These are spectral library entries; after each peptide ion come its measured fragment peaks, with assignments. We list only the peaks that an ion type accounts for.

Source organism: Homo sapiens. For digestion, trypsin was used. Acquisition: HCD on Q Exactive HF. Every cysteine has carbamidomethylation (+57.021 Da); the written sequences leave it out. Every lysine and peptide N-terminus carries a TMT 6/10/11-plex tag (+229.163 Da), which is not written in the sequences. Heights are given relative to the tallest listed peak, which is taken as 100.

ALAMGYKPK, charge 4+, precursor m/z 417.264
picco 136.076: 30 (immonium Y)
picco 230.170: 100 (whole tag)
picco 237.168: 7 (y2^2)
picco 273.212: 8 (a1)
picco 301.207: 30 (b1)
picco 376.276: 24 (y1)
picco 386.297: 9 (a2)
picco 414.291: 45 (b2)
picco 457.334: 8 (a3)
picco 473.329: 40 (y2)
picco 485.328: 52 (b3)
picco 525.839: 14 (y5^2)
picco 578.350: 9 (internal GYK)
picco 616.369: 6 (b4)
picco 673.391: 8 (b5)
Confidence in the match: secure, 99%

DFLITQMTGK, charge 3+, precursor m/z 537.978
picco 120.081: 6 (immonium F)
picco 187.144: 5 (internal IT-CO)
picco 197.128: 4 (internal IT-H2O)
picco 212.103: 3 (internal TQ-H2O)
picco 215.139: 3 (internal IT)
picco 230.114: 11 (internal TQ)
picco 230.170: 32 (whole tag)
picco 345.197: 27 (b1)
picco 376.276: 16 (y1)
picco 433.297: 48 (y2)
picco 464.271: 18 (a2)
picco 492.266: 76 (b2)
picco 534.345: 46 (y3)
picco 577.355: 23 (a3)
picco 605.350: 100 (b3)
picco 647.375: 5 (y4-H2O)
picco 665.385: 22 (y4)
picco 690.439: 6 (a4)
picco 718.433: 30 (b4)
picco 776.417: 4 (y5-NH3)
picco 801.471: 15 (b5-H2O)
picco 819.481: 5 (b5)
Confidence in the match: secure, 99%

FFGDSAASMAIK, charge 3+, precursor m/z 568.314
picco 120.081: 5 (immonium F)
picco 143.082: 17 (internal AA)
picco 159.076: 5 (internal SA)
picco 191.085: 11 (internal SM-CO)
picco 219.080: 9 (internal SM)
picco 230.170: 46 (whole tag)
picco 349.243: 6 (a1)
picco 376.276: 100 (y1)
picco 377.239: 21 (b1)
picco 489.360: 79 (y2)
picco 524.307: 24 (b2)
picco 560.397: 72 (y3)
picco 581.329: 19 (b3)
picco 691.437: 13 (y4)
picco 696.355: 86 (b4)
picco 755.393: 10 (a5)
picco 765.377: 51 (b5-H2O)
picco 778.469: 10 (y5)
picco 783.387: 70 (b5)
picco 826.429: 14 (a6)
picco 836.415: 8 (b6-H2O)
picco 854.424: 49 (b6)
picco 925.462: 19 (b7)
picco 984.499: 5 (a8)
picco 994.484: 30 (b8-H2O)
picco 1012.494: 15 (b8)
Confidence in the match: secure, 99%

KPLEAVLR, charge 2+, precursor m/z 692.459
picco 158.092: 12 (y1-NH3)
picco 175.119: 70 (y1)
picco 230.170: 100 (whole tag)
picco 271.176: 14 (y2-NH3)
picco 411.224: 12 (internal PLEA)
picco 458.308: 29 (y4)
picco 463.807: 34 (b4^2)
picco 499.326: 43 (b5^2)
picco 510.293: 8 (internal PLEAV)
picco 548.860: 19 (b6^2)
picco 559.433: 15 (a1)
picco 587.428: 36 (b1)
picco 797.488: 34 (y7)
picco 926.608: 18 (b4)
picco 997.646: 14 (b5)
picco 1096.711: 8 (b6)
Confidence in the match: probable, 90%

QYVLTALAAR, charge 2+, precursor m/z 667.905
picco 136.076: 21 (immonium Y)
picco 158.092: 13 (y1-NH3)
picco 175.119: 35 (y1)
picco 230.170: 100 (whole tag)
picco 330.234: 12 (a1)
picco 358.229: 23 (b1)
picco 493.297: 8 (a2)
picco 521.292: 29 (b2)
picco 620.361: 25 (b3)
picco 715.446: 11 (y7)
picco 733.444: 18 (b4)
picco 814.514: 9 (y8)
picco 816.482: 12 (b5-H2O)
picco 834.492: 17 (b5)
picco 887.519: 9 (b6-H2O)
picco 905.530: 15 (b6)
picco 977.578: 17 (y9)
Confidence in the match: secure, 99%